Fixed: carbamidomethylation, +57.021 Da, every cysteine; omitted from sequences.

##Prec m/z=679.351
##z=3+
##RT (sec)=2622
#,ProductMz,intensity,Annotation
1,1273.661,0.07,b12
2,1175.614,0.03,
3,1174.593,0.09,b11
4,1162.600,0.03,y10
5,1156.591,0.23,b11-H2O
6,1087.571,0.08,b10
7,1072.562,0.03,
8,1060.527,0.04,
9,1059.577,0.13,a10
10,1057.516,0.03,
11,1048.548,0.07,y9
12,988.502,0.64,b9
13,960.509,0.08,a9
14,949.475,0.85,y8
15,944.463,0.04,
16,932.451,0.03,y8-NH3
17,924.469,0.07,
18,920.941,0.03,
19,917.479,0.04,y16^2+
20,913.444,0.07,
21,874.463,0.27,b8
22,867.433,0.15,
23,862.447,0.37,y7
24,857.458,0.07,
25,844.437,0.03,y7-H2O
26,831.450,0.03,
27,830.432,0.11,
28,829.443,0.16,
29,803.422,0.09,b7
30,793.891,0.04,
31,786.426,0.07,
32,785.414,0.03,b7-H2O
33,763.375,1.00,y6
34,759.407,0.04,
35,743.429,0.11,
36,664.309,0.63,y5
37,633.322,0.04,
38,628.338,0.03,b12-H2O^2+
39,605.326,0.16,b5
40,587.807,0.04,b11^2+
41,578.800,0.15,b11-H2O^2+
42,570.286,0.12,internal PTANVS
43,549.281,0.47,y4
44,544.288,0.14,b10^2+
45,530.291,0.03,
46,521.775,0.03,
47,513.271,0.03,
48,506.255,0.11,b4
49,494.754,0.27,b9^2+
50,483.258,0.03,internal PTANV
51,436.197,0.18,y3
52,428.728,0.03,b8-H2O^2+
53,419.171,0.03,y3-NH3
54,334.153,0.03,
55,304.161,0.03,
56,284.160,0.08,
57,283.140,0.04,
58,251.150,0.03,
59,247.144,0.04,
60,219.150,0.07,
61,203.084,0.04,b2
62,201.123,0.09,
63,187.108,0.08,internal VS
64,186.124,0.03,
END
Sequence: MAFRVPTANVSVVDLTCR, probability 0.99
Modifications: only the fixed ones
Chemical formula: C87H146N26O26S2
Monoisotopic mass: 2035.0343 Da
Intensity explained: 80%
Source protein: Glyceraldehyde-3-phosphate dehydrogenase (GAPDH, P04406)
Residues: 231-248
Precursor neutral mass: 2035.031 Da
Stretches of unproven order: M1-A2, F3-R4, P6-T7, T16-R18

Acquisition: Source organism: Homo sapiens. Sample details: run type: fraction series; material: cell lysate tryptic digest; method: 2D SCX-RP UHPLC-MS/MS, short gradients; fraction: SCX 100 mM salt step. Ions fragmented via HCD.